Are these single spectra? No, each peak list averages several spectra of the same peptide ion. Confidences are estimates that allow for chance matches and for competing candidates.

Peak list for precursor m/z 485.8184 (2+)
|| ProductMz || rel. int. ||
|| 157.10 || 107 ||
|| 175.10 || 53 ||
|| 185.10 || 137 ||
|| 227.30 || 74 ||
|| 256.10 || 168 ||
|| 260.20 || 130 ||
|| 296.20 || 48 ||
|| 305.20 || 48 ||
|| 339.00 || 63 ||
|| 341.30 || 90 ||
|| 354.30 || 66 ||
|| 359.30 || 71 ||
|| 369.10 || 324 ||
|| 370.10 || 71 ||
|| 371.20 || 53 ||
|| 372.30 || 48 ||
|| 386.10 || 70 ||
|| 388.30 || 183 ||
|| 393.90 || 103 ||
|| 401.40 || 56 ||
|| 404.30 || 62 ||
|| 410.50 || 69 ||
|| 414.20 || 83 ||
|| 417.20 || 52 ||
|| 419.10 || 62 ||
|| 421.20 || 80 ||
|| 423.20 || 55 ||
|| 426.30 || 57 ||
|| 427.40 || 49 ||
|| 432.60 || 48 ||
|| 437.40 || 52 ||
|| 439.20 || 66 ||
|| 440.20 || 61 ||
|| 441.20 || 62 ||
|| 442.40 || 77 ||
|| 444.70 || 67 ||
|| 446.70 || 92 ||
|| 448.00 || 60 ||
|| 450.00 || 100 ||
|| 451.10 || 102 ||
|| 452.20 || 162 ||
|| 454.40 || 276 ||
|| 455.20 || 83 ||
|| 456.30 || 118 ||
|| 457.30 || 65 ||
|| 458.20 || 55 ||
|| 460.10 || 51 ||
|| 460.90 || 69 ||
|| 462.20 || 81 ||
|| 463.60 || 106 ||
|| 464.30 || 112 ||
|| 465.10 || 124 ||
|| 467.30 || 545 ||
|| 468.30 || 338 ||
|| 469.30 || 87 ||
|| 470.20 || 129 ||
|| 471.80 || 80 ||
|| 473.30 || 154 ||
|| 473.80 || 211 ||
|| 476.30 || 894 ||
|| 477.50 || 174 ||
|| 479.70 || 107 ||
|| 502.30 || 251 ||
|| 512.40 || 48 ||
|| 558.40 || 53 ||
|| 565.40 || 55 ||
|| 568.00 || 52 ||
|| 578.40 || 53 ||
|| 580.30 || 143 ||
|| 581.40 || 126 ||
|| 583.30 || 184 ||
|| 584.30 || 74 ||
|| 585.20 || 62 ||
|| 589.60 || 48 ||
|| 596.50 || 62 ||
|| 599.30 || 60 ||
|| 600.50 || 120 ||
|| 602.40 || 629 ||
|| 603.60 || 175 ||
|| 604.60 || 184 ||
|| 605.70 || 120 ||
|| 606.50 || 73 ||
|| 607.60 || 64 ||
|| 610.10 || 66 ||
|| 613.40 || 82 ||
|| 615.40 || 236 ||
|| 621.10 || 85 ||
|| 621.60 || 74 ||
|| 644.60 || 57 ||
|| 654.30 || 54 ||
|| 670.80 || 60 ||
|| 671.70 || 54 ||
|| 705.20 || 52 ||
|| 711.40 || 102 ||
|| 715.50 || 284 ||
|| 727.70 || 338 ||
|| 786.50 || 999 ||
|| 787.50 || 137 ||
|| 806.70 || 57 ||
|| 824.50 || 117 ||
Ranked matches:
1. AIALLTQLK - 99%
Elemental formula: C45H83N11O12; Calculated mass: 969.6223 Da; From protein: Protein transport protein sec39 (sec39, O14266); Location: 341-349; Species: Schizosaccharomyces pombe
Annotated peaks: 157.10 a2 | 185.10 b2 | 256.10 b3 | 260.20 y2 | 369.10 b4 | 370.10 b4 isotope | 388.30 y3 | 393.90 y7++ | 464.30 b5-H2O | 565.40 b6-H2O | 583.30 b6 | 602.40 y5 | 603.60 y5 isotope | 711.40 b7 | 715.50 y6 | 786.50 y7 | 787.50 y7 isotope | 824.50 b8

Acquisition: Species sampled: Schizosaccharomyces pombe. Fragmentation used: CID. MS2 resolution: low (0.5 m/z tolerance).